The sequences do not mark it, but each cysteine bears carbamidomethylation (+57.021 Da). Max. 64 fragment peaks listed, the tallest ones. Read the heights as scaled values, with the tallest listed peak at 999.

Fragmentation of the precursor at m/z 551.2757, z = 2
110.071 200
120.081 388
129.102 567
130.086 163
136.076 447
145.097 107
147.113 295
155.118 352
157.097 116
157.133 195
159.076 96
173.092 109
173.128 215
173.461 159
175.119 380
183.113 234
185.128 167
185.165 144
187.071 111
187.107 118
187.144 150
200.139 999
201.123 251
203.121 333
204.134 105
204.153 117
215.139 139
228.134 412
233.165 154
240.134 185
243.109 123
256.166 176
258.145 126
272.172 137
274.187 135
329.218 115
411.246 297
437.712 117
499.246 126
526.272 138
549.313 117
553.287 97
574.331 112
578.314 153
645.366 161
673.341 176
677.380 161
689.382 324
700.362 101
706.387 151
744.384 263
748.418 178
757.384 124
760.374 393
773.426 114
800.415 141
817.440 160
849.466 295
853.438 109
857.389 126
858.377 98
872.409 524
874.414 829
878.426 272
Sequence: NLNSFDHVR [99%]
Mods: none
Matched intensity: 33%
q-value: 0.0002
Peaks accounted for:
a2: 200.14
y7: 874.41
b2: 228.13
y6: 760.37
F immonium: 120.08
y1: 175.12
y3: 411.25
H immonium: 110.07
y5: 673.34
y4: 526.27
y2: 274.19
y7-NH3: 857.39
y7(2+): 437.71

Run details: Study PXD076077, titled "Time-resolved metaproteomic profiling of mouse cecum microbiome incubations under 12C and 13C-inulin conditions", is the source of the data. The digesting enzyme was trypsin. Precursors were fragmented using HCD; instrument: Orbitrap Fusion.